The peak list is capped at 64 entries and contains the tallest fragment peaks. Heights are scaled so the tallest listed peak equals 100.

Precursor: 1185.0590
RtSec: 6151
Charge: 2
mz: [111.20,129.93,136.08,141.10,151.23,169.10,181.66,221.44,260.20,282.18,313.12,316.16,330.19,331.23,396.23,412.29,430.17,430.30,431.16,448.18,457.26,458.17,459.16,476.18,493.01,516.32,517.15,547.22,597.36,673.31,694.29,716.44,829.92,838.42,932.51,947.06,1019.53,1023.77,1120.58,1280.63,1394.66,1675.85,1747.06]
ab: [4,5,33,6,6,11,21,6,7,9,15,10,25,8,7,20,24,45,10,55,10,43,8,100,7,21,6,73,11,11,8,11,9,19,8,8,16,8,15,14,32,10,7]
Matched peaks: {"y2": 260.20, "y3": 331.23, "y5": 516.32, "y7": 716.44, "y9": 932.51, "y10": 1019.53, "y11": 1120.58, "y12": 1280.63, "y13": 1394.66, "y16": 1675.85, "y16^2": 838.42, "b3": 313.12, "b4": 476.18, "b5": 547.22, "b6": 694.29, "y16-NH3^2": 829.92, "b4-H2O": 458.17, "b4-NH3": 459.16, "a4": 448.18, "internal-PA-CO": 141.10, "internal-PA": 169.10, "internal-PAI": 282.18, "internal-AFP": 316.16, "internal-PAIN": 396.23, "imm. Y": 136.08}
Top candidate: (-17.03)-QNSYAFPAINC(+57.02)TSSETVNAAIK
Confidence: 0.99
Mass error: +1.2 ppm | Intensity explained: 70% | Organism: Mycobacterium tuberculosis | Neutral mass: 2368.103 Da | Residues whose order the peaks leave open: Q1-S3, P7-I9, S14-E15, T16-V17, N18-A19, I21-K22

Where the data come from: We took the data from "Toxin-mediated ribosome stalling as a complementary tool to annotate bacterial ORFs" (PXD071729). The sample comes from Mycobacterium tuberculosis H37Rv. Peptides were produced with trypsin as the protease. Instrument for these spectra: Orbitrap Eclipse.